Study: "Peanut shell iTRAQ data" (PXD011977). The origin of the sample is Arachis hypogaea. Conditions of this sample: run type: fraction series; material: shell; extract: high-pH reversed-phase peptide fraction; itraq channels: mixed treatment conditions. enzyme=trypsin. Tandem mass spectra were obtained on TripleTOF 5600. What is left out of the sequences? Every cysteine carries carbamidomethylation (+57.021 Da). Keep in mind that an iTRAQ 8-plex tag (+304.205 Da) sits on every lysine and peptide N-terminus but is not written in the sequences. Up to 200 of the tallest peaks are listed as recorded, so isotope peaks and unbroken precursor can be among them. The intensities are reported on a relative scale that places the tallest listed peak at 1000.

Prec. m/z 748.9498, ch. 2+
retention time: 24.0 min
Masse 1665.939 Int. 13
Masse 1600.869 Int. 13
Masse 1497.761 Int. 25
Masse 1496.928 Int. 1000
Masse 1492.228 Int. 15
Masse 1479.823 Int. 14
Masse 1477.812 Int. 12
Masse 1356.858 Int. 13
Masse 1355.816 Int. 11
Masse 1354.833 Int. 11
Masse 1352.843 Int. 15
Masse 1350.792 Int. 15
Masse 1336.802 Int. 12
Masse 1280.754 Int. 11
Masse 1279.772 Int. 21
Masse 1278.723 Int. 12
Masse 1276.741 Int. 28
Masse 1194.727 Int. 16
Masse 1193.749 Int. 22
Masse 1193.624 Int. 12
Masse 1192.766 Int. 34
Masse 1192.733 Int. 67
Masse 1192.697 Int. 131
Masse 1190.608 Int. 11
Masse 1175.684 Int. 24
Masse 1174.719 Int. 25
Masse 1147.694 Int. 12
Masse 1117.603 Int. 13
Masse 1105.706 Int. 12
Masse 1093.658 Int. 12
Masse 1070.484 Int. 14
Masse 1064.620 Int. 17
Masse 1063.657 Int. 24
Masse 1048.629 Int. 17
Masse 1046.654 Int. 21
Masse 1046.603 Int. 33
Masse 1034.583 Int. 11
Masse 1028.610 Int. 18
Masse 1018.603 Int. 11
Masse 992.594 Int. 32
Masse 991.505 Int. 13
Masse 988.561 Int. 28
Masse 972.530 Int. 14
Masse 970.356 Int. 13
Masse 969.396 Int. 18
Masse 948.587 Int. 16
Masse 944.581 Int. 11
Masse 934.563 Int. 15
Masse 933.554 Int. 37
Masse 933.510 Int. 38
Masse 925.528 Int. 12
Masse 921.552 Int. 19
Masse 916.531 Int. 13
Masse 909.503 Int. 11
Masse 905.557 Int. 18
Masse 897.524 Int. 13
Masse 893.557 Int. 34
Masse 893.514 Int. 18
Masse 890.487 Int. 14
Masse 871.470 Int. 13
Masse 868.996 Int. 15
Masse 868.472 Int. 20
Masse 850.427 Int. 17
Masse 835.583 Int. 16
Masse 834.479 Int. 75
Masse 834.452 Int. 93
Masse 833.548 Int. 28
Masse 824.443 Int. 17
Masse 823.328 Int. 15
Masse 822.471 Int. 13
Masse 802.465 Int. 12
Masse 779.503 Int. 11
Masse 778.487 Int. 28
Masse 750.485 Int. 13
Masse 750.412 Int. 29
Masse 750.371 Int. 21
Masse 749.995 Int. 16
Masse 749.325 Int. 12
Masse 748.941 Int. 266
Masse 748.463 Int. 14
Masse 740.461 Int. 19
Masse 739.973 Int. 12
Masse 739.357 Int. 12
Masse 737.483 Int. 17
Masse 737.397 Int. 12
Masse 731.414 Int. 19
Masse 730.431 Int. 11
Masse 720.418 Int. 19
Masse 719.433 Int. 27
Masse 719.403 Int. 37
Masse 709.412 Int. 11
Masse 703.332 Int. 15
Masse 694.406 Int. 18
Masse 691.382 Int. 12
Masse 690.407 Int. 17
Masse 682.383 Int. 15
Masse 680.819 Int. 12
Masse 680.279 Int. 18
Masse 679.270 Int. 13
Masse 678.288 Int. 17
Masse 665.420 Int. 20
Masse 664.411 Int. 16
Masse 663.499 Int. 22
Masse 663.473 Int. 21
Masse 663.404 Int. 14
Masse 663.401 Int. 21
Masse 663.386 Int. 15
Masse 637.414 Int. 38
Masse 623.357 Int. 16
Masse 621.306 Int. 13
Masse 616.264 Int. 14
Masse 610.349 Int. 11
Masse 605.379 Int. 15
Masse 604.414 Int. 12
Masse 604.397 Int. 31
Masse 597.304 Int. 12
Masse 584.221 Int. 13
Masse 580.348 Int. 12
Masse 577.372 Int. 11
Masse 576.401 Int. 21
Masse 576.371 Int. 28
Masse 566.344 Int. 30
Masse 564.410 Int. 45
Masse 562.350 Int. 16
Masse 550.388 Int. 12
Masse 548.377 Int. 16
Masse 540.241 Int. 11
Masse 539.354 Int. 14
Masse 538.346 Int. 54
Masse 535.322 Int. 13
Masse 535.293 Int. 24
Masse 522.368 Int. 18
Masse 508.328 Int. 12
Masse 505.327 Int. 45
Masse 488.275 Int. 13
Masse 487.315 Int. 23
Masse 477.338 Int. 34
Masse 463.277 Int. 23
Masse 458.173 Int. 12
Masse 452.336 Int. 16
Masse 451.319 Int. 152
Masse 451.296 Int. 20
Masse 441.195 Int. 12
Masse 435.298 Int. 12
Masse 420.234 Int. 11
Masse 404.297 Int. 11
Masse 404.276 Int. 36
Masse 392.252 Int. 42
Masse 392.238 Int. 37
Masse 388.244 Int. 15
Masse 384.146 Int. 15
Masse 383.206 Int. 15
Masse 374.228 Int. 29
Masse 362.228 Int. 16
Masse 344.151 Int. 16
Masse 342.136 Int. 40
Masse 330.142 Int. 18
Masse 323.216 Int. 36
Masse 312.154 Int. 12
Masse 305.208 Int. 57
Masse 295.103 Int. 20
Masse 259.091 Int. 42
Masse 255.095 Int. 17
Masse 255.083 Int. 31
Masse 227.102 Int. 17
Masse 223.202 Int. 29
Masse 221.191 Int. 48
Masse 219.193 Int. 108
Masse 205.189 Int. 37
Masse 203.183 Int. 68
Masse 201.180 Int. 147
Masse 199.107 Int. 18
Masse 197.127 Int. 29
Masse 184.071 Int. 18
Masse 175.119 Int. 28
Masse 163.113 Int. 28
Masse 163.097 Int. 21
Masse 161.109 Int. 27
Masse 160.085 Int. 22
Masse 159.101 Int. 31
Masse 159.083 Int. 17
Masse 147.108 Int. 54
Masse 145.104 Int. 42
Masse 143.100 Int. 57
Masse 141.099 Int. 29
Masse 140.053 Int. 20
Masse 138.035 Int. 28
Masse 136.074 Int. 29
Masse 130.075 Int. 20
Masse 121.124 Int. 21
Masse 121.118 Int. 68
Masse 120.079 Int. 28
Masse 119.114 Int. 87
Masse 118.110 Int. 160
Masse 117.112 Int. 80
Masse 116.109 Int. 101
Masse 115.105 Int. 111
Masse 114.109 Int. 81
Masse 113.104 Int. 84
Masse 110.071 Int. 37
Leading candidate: SLVDDVLK, 99%
PTMs: only the fixed ones | Elemental formula: C53[13C]14H117N15[15N]2O20 | Intensity explained: 23% | Bond coverage: 7 of 7 | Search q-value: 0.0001 | Stretches of unproven order: none
Interpreted peaks:
mz,ion
118.110,tag reporter
451.319,y1
115.105,tag reporter
116.109,tag reporter
834.452,b5
119.114,tag reporter
113.104,tag reporter
114.109,tag reporter
117.112,tag reporter
121.118,tag reporter
505.327,b2
564.410,y2
933.510,b6
392.238,b1
477.338,a2
1046.603,b7
992.594,y6
604.397,b3
778.487,y4
719.433,b4
487.315,b2-H2O
663.473,y3
576.401,a3
740.461,precursor-NH3^2+
893.514,y5
1028.610,b7-H2O
1018.603,a7